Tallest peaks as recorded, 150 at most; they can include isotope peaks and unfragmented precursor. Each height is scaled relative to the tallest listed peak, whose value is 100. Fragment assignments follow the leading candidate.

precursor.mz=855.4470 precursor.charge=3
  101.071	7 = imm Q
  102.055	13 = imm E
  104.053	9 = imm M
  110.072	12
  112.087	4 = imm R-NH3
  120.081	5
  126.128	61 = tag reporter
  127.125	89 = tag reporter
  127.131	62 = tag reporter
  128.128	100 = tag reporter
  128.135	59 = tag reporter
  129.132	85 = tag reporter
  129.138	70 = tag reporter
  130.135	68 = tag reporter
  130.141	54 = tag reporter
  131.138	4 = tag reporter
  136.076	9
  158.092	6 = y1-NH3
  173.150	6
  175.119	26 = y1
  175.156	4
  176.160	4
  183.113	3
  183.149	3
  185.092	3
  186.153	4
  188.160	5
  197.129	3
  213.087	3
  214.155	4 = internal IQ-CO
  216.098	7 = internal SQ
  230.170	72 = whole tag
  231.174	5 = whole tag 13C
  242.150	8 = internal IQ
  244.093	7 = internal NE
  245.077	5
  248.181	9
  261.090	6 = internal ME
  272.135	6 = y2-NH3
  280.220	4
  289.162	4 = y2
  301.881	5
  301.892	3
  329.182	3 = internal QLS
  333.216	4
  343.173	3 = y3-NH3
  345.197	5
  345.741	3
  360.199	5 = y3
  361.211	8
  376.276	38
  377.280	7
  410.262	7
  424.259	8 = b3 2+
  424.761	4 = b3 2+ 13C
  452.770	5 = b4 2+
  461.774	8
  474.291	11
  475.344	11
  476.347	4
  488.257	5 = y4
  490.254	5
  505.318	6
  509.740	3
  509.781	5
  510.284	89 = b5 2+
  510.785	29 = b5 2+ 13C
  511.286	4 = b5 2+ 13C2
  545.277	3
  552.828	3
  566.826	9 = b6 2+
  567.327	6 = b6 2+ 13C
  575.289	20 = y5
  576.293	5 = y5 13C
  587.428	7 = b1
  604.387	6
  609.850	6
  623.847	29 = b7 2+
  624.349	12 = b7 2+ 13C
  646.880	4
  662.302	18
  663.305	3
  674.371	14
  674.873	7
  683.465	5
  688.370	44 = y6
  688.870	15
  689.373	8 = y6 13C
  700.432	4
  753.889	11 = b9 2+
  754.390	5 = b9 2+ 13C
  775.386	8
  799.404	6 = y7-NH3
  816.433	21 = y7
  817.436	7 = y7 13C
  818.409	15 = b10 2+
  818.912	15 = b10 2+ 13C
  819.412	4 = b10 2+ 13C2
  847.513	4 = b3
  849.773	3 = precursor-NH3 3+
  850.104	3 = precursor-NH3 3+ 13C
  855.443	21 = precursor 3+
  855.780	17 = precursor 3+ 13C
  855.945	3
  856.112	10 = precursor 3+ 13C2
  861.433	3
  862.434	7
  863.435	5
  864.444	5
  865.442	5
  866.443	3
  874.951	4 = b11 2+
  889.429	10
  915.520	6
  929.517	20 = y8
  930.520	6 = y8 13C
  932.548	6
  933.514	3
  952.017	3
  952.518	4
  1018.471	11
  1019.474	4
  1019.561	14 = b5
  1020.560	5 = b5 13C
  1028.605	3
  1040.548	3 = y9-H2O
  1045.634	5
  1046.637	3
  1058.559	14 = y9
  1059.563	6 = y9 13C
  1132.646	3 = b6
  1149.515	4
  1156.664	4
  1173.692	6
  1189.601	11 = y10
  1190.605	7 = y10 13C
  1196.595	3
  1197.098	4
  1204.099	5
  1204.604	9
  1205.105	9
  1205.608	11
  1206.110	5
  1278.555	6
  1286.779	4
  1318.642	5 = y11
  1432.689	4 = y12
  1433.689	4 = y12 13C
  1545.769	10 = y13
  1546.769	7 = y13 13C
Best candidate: (+229.16)-K(+229.16)MEGDLNEMEIQLSQANR - 99%
Modifications: a TMT 6/10/11-plex tag on the N-terminus and a TMT 6/10/11-plex tag on K1 | Chemical formula: C101[13C]8H184N28[15N]2O36S2 | Mass error: +2.0 ppm | Matched intensity: 75%

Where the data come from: Sampled organism(s): Mus musculus. Sample conditions: material: heart; mixed conditions: sexes and strains or genotypes in one TMT set; fraction: 3. The peptides come from proteins digested with trypsin. Acquired on Q Exactive HF with HCD.